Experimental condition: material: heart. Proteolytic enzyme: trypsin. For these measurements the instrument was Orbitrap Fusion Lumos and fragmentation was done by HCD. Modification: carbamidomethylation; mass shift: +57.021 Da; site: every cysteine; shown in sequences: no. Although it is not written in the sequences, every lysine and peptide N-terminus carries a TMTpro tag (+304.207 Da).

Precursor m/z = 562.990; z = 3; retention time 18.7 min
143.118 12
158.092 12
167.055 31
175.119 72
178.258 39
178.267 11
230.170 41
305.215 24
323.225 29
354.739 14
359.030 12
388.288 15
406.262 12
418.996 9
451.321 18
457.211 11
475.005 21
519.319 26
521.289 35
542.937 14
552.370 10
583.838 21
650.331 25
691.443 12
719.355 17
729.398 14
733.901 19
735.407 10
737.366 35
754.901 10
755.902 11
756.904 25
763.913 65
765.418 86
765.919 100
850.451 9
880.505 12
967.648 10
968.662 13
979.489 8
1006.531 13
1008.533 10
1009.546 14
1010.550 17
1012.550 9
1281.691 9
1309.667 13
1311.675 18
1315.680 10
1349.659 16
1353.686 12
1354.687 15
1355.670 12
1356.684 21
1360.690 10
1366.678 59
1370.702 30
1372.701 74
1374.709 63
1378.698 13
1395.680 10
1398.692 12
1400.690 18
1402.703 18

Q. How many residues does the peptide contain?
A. Its length is 9 residues.

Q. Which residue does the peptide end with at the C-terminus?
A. Arginine, written R.

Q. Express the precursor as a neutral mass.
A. 1685.948 Da; that is (m/z − 1.00728) times 3.

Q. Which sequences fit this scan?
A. TDESIETKR
Conf.: high, 99%

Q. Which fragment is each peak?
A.
175.12: y1
354.74: y3(2+)
519.32: y6(2+)
583.84: y7(2+)
1281.69: y8
406.26: b1
521.29: b2
650.33: b3
737.37: b4
850.45: b5
979.49: b6
158.09: y1-NH3
691.44: y3-NH3
719.36: b4-H2O
305.22: tag ion

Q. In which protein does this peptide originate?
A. Succinate dehydrogenase assembly factor 2, mitochondrial (Sdhaf2, Q8C6I2), residues 57 to 65.

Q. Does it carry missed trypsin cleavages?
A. Yes, 1; the enzyme did not cut after K8.